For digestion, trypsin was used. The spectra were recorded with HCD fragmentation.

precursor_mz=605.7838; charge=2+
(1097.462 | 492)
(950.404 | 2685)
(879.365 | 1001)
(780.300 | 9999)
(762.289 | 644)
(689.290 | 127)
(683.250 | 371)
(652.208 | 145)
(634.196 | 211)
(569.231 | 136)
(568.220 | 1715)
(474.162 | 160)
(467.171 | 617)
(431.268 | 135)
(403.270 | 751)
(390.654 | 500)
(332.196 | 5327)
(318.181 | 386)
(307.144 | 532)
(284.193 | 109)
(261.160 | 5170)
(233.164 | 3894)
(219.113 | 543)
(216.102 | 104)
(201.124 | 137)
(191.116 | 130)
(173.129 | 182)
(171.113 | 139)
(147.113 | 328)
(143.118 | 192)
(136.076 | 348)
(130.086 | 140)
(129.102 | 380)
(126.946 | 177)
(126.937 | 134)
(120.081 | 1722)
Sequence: IFAVPDTC[+57.0215]C[+57.0215]K
How sure: confident
Monoisotopic mass: 1209.5522 Da | Precursor error: +0.7 ppm | Share of listed intensity explained: 96% | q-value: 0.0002
Peaks accounted for: 780.300 is y6 | 332.196 is b3 | 261.160 is b2 | 233.164 is a2 | 950.404 is y8 | 120.081 is imm(F) | 568.220 is y4 | 879.365 is y7 | 403.270 is a4 | 762.289 is y6-H2O | 467.171 is y3 | 219.113 is int. FA | 307.144 is y2 | 390.654 is y6++ | 1097.462 is y9 | 318.181 is int. FAV | 129.102 is y1-H2O | 683.250 is y5 | 147.113 is y1 | 634.196 is int. PDTC[+57.0215]C[+57.0215] | 143.118 is int. AV-CO | 474.162 is int. PDTC[+57.0215] | 130.086 is y1-NH3 | 171.113 is int. AV | 431.268 is b4 | 191.116 is int. FA-CO